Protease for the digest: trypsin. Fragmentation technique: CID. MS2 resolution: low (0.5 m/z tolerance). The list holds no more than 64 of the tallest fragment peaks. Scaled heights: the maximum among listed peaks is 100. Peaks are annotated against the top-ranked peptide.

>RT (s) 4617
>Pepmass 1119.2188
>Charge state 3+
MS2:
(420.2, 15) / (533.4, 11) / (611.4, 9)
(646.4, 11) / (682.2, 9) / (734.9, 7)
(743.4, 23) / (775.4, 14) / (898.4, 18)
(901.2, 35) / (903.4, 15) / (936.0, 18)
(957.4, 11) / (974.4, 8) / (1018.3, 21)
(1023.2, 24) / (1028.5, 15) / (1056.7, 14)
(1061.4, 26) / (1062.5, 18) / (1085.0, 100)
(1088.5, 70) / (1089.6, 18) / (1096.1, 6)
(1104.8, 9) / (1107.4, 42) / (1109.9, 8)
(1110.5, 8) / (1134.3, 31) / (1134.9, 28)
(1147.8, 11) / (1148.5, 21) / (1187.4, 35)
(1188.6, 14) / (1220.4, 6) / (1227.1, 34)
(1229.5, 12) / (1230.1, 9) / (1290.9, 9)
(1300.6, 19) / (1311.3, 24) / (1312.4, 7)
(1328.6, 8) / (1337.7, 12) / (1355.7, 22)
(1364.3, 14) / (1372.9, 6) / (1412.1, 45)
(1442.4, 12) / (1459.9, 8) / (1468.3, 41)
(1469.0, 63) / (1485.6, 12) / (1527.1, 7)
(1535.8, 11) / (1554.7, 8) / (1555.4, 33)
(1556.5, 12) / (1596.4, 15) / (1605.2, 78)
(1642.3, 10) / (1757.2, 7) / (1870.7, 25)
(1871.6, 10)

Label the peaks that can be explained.
420.2 y4
646.4 y6
775.4 y7
903.4 y8
974.4 y9
1088.5 y10
1187.4 y11
1300.6 y12
1485.6 y14
743.4 y14²⁺
901.2 y17²⁺
1023.2 y19²⁺
1104.8 y20²⁺
1147.8 y21²⁺
1229.5 y22²⁺
1337.7 y24²⁺
1372.9 y25²⁺
1535.8 y28²⁺
611.4 b6
682.2 b7
898.4 b9
1061.4 b10
1311.3 b12
1442.4 b13
1555.4 b14
1870.7 b17
936.0 b17²⁺
1028.5 b19²⁺
1085.0 b20²⁺
1134.3 b21²⁺
1227.1 b23²⁺
1290.9 b24²⁺
1355.7 b25²⁺
1412.1 b26²⁺
1469.0 b27²⁺
1554.7 b29²⁺
1605.2 b30²⁺
1220.4 y22-H2O²⁺
1328.6 y24-H2O²⁺
1364.3 y25-H2O²⁺
957.4 y18²⁺ or y9-NH3
1062.5 b10 13C
1089.6 y10 13C
1312.4 b12 13C
1556.5 b14 13C
1871.6 b17 13C

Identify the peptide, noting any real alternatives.
AVDPEVASEYSYMLSDIGQIVNAQEIIDGTK [99%]

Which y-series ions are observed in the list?
y4, y6, y7, y8, y9, y10, y11, y12, y14, y17, y19, y20, y21, y22, y24, y25 and y28.

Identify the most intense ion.
The ion b20²⁺ accounts for m/z 1085.0: the first 20 residues (AVDPEVASEYSYMLSDIGQI), charge 2+.